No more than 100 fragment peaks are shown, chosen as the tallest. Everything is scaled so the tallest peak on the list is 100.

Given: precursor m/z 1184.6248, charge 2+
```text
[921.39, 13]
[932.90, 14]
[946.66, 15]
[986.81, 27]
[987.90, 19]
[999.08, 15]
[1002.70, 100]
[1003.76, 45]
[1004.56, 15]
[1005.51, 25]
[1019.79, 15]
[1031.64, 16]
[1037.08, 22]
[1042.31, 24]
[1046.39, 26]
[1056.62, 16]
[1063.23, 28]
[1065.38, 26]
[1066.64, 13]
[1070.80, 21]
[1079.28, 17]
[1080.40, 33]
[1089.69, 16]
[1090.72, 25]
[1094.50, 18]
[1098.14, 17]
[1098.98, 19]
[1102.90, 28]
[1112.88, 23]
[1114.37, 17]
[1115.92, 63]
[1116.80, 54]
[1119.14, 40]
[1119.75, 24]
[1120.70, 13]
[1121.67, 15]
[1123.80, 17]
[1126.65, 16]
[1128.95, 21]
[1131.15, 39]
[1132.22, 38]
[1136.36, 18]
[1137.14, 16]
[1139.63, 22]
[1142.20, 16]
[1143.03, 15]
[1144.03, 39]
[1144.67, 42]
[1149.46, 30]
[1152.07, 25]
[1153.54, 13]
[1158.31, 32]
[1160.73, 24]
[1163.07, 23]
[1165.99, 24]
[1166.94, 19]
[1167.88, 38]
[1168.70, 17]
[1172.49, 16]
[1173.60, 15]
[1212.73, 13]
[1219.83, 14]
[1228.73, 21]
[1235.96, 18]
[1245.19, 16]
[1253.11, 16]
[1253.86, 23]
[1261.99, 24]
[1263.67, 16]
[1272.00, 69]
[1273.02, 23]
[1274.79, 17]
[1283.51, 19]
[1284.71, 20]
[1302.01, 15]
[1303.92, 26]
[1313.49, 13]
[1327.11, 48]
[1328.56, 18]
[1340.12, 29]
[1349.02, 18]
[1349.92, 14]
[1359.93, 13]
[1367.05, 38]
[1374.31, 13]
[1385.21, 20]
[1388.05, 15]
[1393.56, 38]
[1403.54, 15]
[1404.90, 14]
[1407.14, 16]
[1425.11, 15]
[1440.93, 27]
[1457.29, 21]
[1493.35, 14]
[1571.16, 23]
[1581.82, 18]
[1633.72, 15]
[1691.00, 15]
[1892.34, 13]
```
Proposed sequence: LTGSYLDYALGVLGPTSANLSQK
Estimated confidence: 60%
Precursor neutral mass: 2367.235 Da
Fragment ions: 1002.70 is y10, 1003.76 is y10 isotope, 1115.92 is y11, 1116.80 is y11 isotope, 1235.96 is b12-H2O, 1253.86 is b12, 1272.00 is y13, 1273.02 is y13 isotope, 1349.02 is b13-H2O, 1349.92 is b13-H2O isotope, 1367.05 is b13, 1385.21 is y14

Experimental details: The analysed material came from Selaginella moellendorffii. Experimental condition: run type: fraction series; material: green tissue; extract: native protein extract, size exclusion chromatography; fraction: SEC fraction 06. Proteins were proteolysed with trypsin. Instrument: Orbitrap Fusion Lumos. Low-resolution MS/MS; allow 0.5 m/z on fragment masses.